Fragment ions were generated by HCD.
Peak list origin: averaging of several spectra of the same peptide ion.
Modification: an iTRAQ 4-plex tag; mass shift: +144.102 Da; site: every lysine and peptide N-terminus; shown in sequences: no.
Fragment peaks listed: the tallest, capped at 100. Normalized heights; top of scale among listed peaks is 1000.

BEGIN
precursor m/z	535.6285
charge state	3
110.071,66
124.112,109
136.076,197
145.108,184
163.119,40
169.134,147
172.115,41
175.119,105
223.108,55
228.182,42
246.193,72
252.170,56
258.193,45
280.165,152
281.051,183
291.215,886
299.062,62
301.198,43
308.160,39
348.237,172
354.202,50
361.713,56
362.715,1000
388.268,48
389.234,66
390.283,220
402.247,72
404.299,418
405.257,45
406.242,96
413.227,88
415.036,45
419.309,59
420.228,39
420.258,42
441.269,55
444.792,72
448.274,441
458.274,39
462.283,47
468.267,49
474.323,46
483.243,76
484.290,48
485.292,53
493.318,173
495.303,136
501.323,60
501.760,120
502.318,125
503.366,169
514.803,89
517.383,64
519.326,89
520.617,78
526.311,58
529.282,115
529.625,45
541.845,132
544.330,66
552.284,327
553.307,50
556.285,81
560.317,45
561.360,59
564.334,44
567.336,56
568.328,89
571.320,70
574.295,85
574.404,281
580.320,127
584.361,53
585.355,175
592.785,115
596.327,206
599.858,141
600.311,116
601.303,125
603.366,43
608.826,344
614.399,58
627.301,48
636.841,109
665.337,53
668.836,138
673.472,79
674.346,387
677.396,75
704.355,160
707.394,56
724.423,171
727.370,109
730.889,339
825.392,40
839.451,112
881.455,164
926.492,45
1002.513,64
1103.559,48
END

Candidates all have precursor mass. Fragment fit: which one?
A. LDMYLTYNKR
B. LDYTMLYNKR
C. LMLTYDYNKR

C, sequence LMLTYDYNKR. Matched b and y ions stand at 8 for A, 7 for B and 17 for C.

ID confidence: 99%
Identified fragments: y4 2+ = 362.715, y9 2+ = 674.346, y8 2+ = 608.826, y7 2+ = 552.284, Y immonium = 136.076, tag ion = 145.108, b4-H2O = 585.355, y4 = 724.423, b6 = 881.455, b3 = 502.318, y6 2+ = 501.760, y8-NH3 2+ = 600.311, y5 = 839.451, y1 = 175.119, y3-NH3 = 544.330, b2 = 389.234, y6 = 1002.513, y3 = 561.360, y4-NH3 = 707.394, y9-H2O 2+ = 665.337, y4-NH3 2+ = 354.202, y7 = 1103.559, a3 = 474.323, parent-H2O 3+ = 529.625, b1 = 258.193, b4 = 603.366, y5 2+ = 420.228